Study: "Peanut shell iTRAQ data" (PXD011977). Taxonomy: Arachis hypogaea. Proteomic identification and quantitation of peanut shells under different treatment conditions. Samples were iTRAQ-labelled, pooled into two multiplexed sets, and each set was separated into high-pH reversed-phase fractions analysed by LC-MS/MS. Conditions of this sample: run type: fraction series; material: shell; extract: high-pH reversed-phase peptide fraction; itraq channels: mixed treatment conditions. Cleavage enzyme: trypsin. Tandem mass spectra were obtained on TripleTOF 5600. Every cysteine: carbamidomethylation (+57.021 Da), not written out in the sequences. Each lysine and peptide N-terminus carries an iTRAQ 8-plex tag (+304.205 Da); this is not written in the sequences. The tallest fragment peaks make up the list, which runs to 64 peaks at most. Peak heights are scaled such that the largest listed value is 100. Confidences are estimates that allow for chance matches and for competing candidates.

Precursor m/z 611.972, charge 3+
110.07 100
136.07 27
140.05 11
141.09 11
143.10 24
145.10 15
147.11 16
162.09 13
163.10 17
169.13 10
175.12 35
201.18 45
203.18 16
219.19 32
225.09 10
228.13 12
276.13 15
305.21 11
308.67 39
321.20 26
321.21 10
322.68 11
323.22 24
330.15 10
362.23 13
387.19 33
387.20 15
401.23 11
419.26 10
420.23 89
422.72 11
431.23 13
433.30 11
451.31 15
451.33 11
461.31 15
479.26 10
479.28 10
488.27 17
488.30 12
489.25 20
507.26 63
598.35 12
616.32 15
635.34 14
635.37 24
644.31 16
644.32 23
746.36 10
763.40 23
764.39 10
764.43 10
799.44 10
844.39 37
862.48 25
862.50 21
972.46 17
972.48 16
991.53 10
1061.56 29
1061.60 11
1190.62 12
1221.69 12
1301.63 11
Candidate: DSHEAQVQFALER
P(correct): 99%
Calculated mass: 1832.9324 Da
Assignments: [(110.07, "imm H"), (175.12, "y1+"), (305.21, "cleaved tag"), (387.19, "b4++"), (420.23, "b1+"), (479.28, "a2+"), (488.27, "y4+"), (489.25, "b2-H2O+"), (507.26, "b2+"), (616.32, "a3+"), (635.34, "y5+"), (644.32, "b3+"), (763.40, "y6+"), (844.39, "b5+"), (862.48, "y7+"), (972.46, "b6+"), (1061.56, "y9+"), (1190.62, "y10+")]